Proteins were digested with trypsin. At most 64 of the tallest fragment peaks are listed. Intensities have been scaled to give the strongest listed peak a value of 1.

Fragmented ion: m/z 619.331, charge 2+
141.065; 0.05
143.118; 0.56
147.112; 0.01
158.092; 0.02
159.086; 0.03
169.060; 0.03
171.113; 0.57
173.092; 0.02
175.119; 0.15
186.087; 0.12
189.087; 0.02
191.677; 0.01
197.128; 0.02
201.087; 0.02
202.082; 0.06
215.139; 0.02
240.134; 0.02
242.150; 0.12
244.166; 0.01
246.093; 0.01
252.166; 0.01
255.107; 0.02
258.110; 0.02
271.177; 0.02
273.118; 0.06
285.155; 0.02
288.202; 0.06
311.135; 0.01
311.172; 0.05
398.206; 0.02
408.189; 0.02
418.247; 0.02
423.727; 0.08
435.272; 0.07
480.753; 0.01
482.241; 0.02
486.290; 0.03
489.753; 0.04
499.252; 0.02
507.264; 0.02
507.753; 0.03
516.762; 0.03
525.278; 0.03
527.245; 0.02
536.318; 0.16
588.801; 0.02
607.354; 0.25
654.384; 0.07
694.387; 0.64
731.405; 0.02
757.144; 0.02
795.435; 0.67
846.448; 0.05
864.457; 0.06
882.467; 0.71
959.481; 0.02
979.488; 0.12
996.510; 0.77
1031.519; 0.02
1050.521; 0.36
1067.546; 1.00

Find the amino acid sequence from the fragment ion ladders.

The precursor m/z of 619.331 at charge 2+ translates to a neutral mass of 1236.647 Da.

Reading the y ions from the C-terminus, with water plus a proton (19.018) as the start:
y1 175.119: +156.101 = R
y2 288.202: +113.083 = L/I
y3 435.272: +147.070 = F
y4 536.318: +101.046 = T
y5 607.354: +71.036 = A
y6 694.387: +87.033 = S
y7 795.435: +101.048 = T
y8 882.467: +87.032 = S
y9 996.510: +114.043 = N
y10 1067.546: +71.036 = A
Mass difference, last y ion to MH+: 170.11 = maybe A + V, or G + L/I; order not shown

b ladder, read from the N-terminal end, beginning with a proton (1.007):
b2 171.113: +170.106 = maybe A + V, or G + L/I; order not shown
b3 242.150: +71.037 = A

That gives [170.106 Da]ANSTSATFLR; these steps do not settle the rest. L = Leu or Ile.

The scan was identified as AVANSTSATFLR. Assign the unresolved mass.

AV weighs 170.106, for the gap of 170.106.
The whole peptide comes to 1236.646 Da, against 1236.647 measured.

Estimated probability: 0.99
Peak assignments:
y1 175.119
y2 288.202
y3 435.272
y4 536.318
y5 607.354
y6 694.387
y7 795.435
y8 882.467
y9 996.510
y10 1067.546
b2 171.113
b3 242.150
y1-NH3 158.092
y2-NH3 271.177
y3-NH3 418.247
y8-H2O 864.457
y9-NH3 979.488
y9-H2O(2+) 489.753
y10-NH3 1050.521
b6-NH3 527.245
a2 143.118
internal-AT 173.092
internal-AN 186.087
internal-ST 189.087
internal-NS 202.082
internal-ANS-H2O 255.107
internal-ANS 273.118
internal-VAN 285.155